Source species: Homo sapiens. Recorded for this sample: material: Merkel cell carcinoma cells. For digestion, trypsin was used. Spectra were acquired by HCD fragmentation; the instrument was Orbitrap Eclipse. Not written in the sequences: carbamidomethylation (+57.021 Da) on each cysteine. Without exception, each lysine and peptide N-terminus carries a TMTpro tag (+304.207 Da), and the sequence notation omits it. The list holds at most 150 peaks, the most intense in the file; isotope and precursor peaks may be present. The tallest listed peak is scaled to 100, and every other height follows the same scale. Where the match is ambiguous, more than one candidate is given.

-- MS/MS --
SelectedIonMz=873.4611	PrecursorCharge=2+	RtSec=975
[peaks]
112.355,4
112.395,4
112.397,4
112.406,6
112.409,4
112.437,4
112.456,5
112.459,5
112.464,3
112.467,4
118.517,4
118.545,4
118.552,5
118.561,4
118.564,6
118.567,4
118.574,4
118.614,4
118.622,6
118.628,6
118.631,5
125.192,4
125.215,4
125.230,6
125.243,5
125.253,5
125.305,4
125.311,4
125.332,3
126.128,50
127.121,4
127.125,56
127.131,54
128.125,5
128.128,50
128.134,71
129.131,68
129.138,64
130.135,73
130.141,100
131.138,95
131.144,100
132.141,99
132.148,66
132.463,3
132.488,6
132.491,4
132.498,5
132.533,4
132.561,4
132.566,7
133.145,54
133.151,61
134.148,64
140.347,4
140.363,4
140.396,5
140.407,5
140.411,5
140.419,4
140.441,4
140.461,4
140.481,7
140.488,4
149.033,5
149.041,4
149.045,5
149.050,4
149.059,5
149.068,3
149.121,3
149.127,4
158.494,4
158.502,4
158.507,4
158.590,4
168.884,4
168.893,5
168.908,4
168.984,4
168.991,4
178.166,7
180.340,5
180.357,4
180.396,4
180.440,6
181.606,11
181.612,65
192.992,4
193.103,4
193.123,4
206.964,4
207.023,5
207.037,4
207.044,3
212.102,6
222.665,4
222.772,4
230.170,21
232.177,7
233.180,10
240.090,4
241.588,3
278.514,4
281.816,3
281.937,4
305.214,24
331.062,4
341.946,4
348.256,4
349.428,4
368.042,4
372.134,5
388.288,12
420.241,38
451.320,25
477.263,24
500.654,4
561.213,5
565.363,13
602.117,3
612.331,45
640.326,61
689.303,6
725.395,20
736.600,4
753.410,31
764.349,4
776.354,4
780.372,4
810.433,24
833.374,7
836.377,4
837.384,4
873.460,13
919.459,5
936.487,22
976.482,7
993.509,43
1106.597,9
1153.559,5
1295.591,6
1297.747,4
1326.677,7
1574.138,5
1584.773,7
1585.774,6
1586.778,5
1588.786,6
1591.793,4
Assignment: DGYIGPNCNK - firm
Calculated monoisotopic mass: 1744.9064 Da; Matched intensity: 73%; Observed mass: 1744.908 Da; Residues whose order the peaks leave open: P6-N7
Marked peaks: 126.128 = reporter, 127.121 = reporter, 127.125 = reporter, 127.131 = reporter, 128.125 = reporter, 128.128 = reporter, 128.134 = reporter, 129.131 = reporter, 129.138 = reporter, 130.135 = reporter, 130.141 = reporter, 131.138 = reporter, 131.144 = reporter, 132.141 = reporter, 132.148 = reporter, 133.145 = reporter, 133.151 = reporter, 134.148 = reporter, 212.102 = internal PN, 305.214 = intact tag, 372.134 = internal PNC, 420.241 = b1, 451.320 = y1, 477.263 = b2, 565.363 = y2, 612.331 = a3, 640.326 = b3, 725.395 = y3, 753.410 = b4, 810.433 = b5, 873.460 = precursor²⁺, 919.459 = y5-NH3, 936.487 = y5, 976.482 = y6-NH3, 993.509 = y6, 1106.597 = y7, 1295.591 = b9, 1326.677 = y9